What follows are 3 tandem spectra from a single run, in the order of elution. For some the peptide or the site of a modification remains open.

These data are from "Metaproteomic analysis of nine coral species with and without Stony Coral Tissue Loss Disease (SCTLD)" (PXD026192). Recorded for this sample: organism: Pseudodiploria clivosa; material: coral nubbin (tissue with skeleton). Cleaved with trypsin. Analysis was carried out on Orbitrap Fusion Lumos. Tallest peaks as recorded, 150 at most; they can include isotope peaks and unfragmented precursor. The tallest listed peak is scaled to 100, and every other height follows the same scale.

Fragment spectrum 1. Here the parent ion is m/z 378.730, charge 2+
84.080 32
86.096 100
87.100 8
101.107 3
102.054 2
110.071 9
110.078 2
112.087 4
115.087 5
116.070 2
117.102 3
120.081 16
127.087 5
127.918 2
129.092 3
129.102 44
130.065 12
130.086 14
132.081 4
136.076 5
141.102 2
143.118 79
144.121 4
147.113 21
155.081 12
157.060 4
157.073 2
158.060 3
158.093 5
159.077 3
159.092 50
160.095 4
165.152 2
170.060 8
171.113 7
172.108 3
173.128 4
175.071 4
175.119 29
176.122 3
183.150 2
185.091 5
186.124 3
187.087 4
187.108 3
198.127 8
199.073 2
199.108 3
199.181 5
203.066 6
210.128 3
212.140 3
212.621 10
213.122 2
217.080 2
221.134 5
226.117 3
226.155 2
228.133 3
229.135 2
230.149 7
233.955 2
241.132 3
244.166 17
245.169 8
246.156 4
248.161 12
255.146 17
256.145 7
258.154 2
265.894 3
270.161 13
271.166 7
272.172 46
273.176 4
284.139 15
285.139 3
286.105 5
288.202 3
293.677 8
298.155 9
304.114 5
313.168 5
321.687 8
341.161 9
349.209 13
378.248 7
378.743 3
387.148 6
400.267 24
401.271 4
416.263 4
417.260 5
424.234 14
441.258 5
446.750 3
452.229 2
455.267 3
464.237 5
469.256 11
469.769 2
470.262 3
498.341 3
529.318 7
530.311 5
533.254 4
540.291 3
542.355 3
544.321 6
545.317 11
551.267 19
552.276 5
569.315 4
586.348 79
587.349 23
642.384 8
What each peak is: none made
Peptide candidates: unassigned
Precursor neutral mass: 755.445 Da

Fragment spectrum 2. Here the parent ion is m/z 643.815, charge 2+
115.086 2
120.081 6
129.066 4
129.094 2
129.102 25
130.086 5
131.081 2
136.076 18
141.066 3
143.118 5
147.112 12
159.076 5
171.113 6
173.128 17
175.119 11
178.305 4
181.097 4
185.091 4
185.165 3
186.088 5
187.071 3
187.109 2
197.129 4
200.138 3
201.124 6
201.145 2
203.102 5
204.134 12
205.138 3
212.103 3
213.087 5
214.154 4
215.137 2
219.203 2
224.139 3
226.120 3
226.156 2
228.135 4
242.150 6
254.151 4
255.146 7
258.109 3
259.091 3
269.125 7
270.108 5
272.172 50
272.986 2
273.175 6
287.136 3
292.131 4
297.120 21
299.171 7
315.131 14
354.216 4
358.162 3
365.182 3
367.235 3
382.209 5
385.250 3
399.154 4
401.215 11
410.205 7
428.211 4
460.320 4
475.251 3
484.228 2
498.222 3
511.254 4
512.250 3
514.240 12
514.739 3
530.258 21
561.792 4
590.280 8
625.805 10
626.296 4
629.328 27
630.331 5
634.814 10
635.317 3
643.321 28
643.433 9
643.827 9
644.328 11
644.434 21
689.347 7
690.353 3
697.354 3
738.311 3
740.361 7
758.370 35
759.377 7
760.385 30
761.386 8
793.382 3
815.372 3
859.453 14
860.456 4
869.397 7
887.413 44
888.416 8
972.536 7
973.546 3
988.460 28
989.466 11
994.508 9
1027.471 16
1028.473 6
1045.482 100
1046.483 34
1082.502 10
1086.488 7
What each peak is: none made
Peptide candidates: not identified
Precursor neutral mass: 1285.615 Da

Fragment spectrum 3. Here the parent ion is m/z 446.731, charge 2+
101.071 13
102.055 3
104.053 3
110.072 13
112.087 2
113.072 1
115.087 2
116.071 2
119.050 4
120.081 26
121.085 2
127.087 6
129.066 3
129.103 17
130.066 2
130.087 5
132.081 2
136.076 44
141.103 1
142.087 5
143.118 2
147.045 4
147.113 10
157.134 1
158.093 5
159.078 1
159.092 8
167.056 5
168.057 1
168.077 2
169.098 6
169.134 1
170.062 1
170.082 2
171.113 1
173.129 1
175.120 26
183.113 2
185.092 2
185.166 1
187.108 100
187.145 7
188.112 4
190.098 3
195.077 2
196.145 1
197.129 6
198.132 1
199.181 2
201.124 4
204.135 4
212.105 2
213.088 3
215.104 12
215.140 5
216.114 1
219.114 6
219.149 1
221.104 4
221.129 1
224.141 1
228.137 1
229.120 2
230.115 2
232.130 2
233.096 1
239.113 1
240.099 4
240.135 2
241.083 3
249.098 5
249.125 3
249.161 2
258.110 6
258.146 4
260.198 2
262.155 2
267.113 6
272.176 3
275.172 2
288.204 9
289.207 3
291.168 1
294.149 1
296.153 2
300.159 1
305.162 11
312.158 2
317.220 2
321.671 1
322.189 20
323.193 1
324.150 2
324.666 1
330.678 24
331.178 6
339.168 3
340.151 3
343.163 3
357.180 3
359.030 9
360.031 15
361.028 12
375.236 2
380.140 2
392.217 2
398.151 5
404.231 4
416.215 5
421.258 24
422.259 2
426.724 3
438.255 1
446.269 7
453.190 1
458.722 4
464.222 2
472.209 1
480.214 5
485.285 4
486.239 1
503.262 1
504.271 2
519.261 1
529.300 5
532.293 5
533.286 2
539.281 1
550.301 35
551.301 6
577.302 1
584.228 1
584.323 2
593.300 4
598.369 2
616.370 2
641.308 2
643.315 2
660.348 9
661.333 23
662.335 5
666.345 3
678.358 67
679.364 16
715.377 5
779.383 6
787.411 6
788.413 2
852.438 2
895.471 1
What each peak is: {"175.120": "y1 +R", "322.189": "y2 +F", "421.258": "y3 +V", "550.301": "y4 +E", "678.358": "y5 +Q", "215.104": "b2 +DV", "343.163": "b3 +Q", "472.209": "b4 +E", "158.093": "y1-NH3", "305.162": "y2-NH3", "404.231": "y3-NH3", "532.293": "y4-H2O", "660.348": "y5-H2O", "661.333": "y5-NH3", "330.678": "y5-H2O++", "187.108": "a2", "201.124": "internal-EV-CO", "228.137": "internal-VQ", "229.120": "internal-EV", "230.115": "internal-QE-CO", "240.099": "internal-QE-H2O", "258.110": "internal-QE", "339.168": "internal-VQE-H2O", "357.180": "internal-VQE", "101.071": "Q immonium", "102.055": "E immonium", "112.087": "R-NH3 immonium", "120.081": "F immonium", "121.085": "F immonium isotope", "188.112": "a2 isotope", "323.193": "y2 isotope", "331.178": "y5-H2O++ isotope", "422.259": "y3 isotope", "551.301": "y4 isotope", "662.335": "y5-NH3 isotope", "679.364": "y5 isotope"}
Peptide candidates: {"DVQEVFR": 0.75}
Precursor neutral mass: 891.447 Da